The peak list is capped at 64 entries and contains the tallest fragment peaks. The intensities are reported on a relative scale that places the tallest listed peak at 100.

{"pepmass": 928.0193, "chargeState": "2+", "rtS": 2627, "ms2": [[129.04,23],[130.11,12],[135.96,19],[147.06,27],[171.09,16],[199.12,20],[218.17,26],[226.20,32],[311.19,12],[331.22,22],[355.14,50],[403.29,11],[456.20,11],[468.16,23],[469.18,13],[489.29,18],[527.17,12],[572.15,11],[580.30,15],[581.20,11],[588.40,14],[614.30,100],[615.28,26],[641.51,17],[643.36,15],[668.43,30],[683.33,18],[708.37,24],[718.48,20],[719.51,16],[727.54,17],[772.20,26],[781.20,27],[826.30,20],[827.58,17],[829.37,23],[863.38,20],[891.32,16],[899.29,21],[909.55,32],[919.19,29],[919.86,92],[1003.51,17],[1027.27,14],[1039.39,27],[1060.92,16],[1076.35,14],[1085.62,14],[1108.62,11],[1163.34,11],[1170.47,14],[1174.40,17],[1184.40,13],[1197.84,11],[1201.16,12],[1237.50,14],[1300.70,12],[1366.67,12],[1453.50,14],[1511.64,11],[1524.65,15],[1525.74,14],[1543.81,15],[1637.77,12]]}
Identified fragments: y1+ +K at 147.06, y2+ +A at 218.17, y3+ +L at 331.22, y5+ +SA at 489.29, y6+ +V at 588.40, y13+ at 1300.70, y15+ +EN at 1543.81, b2+ +VV at 199.12, b13+ at 1366.67, b14++ +S at 727.54, b15+ +A at 1524.65, b16+ +L at 1637.77, y1-H2O+ at 129.04, a2+ at 171.09, p-H2O++ at 919.19, p-NH3++ at 919.86
Proposed sequence: VVLENEEVRAGAVSALAK, probability 99%
Molecular formula: C80H139N23O27 | Error: +1.6 ppm | Matched intensity: 28% | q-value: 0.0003 | Neutral mass: 1854.024 Da | Order not shown by the fragments: E4-N5, E6-A12

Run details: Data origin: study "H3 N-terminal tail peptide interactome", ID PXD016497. The sample was prepared from Xenopus laevis. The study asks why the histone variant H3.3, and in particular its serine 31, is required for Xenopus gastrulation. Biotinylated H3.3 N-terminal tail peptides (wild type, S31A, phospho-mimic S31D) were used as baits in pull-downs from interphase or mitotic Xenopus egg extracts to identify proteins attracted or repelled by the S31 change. Recorded for this sample: material: egg extract; extract: biotinylated H3.3 N-terminal tail peptide pull-down, streptavidin beads. The protein sample was treated with trypsin for digestion. Instrument used: Orbitrap Fusion. Fragmentation used: HCD. Expect fragment mass errors of up to 0.5 m/z.